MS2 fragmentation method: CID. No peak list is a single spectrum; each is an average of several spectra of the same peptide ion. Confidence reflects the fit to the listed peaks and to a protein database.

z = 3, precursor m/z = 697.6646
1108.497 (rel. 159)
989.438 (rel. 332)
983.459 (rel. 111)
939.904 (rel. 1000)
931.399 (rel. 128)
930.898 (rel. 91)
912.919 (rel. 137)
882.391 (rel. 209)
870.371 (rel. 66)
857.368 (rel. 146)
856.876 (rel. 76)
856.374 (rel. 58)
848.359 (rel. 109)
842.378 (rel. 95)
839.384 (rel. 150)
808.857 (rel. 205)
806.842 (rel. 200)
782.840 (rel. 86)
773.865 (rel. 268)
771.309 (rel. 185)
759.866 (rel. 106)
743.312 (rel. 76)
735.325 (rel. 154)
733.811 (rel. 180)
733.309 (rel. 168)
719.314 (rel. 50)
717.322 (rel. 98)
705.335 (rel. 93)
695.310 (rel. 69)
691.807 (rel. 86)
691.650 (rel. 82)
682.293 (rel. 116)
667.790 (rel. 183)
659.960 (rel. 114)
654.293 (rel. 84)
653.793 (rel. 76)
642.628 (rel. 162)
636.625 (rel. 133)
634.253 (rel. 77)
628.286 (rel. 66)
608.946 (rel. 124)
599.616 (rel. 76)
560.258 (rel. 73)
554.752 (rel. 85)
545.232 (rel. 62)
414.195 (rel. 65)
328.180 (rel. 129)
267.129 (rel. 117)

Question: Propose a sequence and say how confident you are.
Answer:
1. IVDFFSHHPESLHMFTF [99%]

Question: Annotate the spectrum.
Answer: y2 at 267.13; y3 at 414.20; y4 at 545.23; y5 at 682.29; y9 at 1108.50; y9²⁺ at 554.75; y11²⁺ at 691.81; y12²⁺ at 735.33; y13²⁺ at 808.86; y15²⁺ at 939.90; y16²⁺ at 989.44; y16³⁺ at 659.96; b3 at 328.18; b8 at 983.46; b12²⁺ at 705.34; b13²⁺ at 773.87; b14²⁺ at 839.38; b15²⁺ at 912.92; y15-H2O²⁺ at 930.90; parent-H2O³⁺ at 691.65; int. PESLHM at 695.31; y15-H2O²⁺ iso1 at 931.40